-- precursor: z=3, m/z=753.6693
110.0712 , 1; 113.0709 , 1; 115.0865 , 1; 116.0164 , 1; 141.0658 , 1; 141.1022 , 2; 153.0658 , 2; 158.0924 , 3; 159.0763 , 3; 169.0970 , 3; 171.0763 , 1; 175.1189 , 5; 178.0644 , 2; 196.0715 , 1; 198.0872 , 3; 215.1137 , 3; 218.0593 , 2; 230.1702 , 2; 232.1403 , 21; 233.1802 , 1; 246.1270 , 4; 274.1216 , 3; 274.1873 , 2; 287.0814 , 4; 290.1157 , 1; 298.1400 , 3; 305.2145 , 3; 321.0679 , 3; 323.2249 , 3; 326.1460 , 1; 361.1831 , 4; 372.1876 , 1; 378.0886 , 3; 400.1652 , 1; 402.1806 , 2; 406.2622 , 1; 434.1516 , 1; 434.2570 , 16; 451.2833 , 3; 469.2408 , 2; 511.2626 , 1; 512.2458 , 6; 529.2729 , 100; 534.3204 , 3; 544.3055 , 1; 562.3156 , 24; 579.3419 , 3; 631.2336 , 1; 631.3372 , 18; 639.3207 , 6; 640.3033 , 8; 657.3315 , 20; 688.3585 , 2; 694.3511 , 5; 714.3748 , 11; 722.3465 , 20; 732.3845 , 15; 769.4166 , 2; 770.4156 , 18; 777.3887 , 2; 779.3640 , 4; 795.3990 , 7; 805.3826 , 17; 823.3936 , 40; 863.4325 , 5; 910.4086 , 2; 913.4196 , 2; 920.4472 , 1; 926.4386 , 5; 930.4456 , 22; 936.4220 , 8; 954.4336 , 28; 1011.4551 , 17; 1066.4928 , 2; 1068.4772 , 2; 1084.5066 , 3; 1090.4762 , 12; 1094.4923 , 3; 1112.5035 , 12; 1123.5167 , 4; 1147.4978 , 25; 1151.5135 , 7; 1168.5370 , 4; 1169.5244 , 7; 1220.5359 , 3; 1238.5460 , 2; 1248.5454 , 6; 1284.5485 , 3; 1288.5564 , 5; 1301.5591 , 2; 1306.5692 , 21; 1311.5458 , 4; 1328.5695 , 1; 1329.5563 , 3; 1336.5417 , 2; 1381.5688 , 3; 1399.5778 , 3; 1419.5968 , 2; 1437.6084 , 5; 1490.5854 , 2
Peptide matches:
#1 [+304.2071]-EQC[+57.0215]TMGTGC[+57.0215]C[+57.0215]LQPAEGR	0.99
Chemical formula: C82[13C]7H148N26[15N]2O32S4 | Mass error: -0.5 ppm | Backbone bonds with an ion: 15 of 16 | Source protein: Tenascin (Tnc, A0A8I6ARC1)
Fragment ions: 141.0658 int(GT-H2O), 141.1022 int(PA-CO), 158.0924 y(1)-NH3+, 159.0763 int(GT), 169.0970 int(PA), 175.1189 y(1)+, 215.1137 y(2)-NH3+, 218.0593 int(GC[+57.0215]), 232.1403 y(2)+, 246.1270 int(C[+57.0215]L-CO), 274.1216 int(C[+57.0215]L), 290.1157 int(TMG), 298.1400 int(PAE), 305.2145 tag ion, 321.0679 int(C[+57.0215]C[+57.0215]), 361.1831 y(3)+, 378.0886 int(GC[+57.0215]C[+57.0215]), 402.1806 int(C[+57.0215]LQ), 406.2622 a(1)+, 434.1516 int(C[+57.0215]C[+57.0215]L), 434.2570 b(1)+, 511.2626 y(5)-H2O+, 512.2458 y(5)-NH3+, 529.2729 y(5)+, 534.3204 a(2)+, 544.3055 b(2)-H2O+, 562.3156 b(2)+, 639.3207 y(6)-H2O+, 640.3033 y(6)-NH3+, 657.3315 y(6)+, 694.3511 a(3)+, 722.3465 b(3)+, 770.4156 y(7)+, 795.3990 a(4)+, 805.3826 b(4)-H2O+, 823.3936 b(4)+, 913.4196 y(8)-NH3+, 926.4386 a(5)+, 930.4456 y(8)+, 936.4220 b(5)-H2O+, 954.4336 b(5)+, 1011.4551 b(6)+, 1084.5066 a(7)+, 1090.4762 y(9)+, 1094.4923 b(7)-H2O+, 1112.5035 b(7)+, 1147.4978 y(10)+, 1151.5135 b(8)-H2O+, 1169.5244 b(8)+, 1248.5454 y(11)+, 1301.5591 a(9)+, 1311.5458 b(9)-H2O+, 1329.5563 b(9)+

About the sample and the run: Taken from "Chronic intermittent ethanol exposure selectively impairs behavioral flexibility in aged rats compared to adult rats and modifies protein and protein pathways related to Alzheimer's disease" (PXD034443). The biological material was derived from Rattus norvegicus. The sample: material: hippocampus; time: aged (70 weeks old at start); tmt mix: ethanol gavage and water gavage rats; fraction: 12. The digestion used trypsin. Instrument: Q Exactive HF.